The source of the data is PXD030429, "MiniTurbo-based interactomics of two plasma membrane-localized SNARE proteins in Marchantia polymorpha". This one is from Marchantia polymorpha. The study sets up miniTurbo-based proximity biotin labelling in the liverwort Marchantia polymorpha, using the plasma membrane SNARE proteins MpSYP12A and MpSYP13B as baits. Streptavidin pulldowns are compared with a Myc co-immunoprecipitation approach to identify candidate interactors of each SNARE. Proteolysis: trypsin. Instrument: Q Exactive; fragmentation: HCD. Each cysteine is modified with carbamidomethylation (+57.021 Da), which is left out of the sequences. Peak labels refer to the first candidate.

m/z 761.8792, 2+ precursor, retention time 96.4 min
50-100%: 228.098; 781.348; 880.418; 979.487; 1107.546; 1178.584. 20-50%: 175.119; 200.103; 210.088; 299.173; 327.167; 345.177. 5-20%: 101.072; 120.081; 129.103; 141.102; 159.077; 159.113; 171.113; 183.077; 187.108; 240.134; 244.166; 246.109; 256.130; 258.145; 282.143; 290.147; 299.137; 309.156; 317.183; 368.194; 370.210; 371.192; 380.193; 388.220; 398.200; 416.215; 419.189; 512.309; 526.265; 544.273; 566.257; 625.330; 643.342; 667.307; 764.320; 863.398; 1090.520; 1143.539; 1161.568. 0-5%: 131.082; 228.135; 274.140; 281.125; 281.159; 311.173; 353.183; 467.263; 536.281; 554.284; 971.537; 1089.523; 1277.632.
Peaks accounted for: 880.418: y7, 979.487: y8, 228.098: b3-18, 1178.584: y10, 1107.546: y9, 781.348: y6, 327.167: b4-18, 299.173: int VAQ, 175.119: y1, 345.177: b4, 200.103: int AQ, 246.109: b3, 290.147: y2, 159.113: int SV-28, 667.307: y5, 398.200: b5-18, 317.183: a4, 1090.520: y9-17, 187.108: int SV, 566.257: y4, 159.077: b2, 416.215: b5, 643.342: b7, 419.189: y3, 526.265: b6-18, 544.273: b6, 256.130: int SSV-18, 120.081: F immonium, 863.398: y7-17, 240.134: int SVA-18, 258.145: int SVA, 764.320: y6-17, 388.220: a5, 171.113: int VA, 625.330: b7-18, 101.072: Q immonium, 228.135: int QV, 274.140: int SSV, 131.082: a2
Proposed peptides:
- ASSVAQVVNTFEDR	confident, 99%
Elemental formula: C64H103N19O24
Calculated monoisotopic mass: 1521.7423 Da
Precursor mass error: +1.0 ppm
Matched intensity: 84%
Cleavages seen: 12 of 13
Neutral mass: 1521.744 Da